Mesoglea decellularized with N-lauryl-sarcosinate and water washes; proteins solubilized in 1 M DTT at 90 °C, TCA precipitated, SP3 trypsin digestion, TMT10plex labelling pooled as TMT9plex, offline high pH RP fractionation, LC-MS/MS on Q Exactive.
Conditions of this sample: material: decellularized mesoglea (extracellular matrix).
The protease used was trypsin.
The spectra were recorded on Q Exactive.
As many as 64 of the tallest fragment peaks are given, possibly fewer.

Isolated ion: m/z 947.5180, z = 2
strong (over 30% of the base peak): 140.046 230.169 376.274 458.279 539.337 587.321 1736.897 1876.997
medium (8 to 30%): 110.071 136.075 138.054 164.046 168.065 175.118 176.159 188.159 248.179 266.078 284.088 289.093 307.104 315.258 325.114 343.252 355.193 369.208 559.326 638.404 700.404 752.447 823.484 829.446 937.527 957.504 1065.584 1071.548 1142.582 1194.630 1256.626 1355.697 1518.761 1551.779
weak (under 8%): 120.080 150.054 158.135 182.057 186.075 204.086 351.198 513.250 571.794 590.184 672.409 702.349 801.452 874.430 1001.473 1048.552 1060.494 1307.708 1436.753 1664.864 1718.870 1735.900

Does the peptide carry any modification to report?
Yes. To be listed: a TMT 6/10/11-plex tag on the N-terminus and a TMT 6/10/11-plex tag on K12.

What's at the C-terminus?
Lysine, K.

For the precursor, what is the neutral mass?
Applying (m/z − 1.00728) × 2 yields 1893.021 Da.

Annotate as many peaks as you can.
- 230.169: cleaved tag
- 376.274: y1
- 458.279: b2
- 539.337: y2
- 587.321: b3
- 829.446: b5
- 700.404: b4
- 343.252: b1
- 957.504: b6
- 1071.548: b7
- 1256.626: b9
- 752.447: y4
- 937.527: y6
- 638.404: y3
- 315.258: a1
- 1142.582: b8
- 1355.697: b10
- 823.484: y5
- 1065.584: y7
- 136.075: imm Y
- 559.326: a3
- 1518.761: b11
- 1551.779: y11
- 1194.630: y8
- 1436.753: y10
- 672.409: a4
- 1307.708: y9
- 801.452: a5
- 1048.552: y7-NH3

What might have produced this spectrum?
(tmt)-LDELEQNANVYK(tmt)
Confidence: 99%

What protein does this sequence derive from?
PRKCA-binding protein (NEMVEDRAFT_v1g235323, A7SDZ2), residues 150 to 161.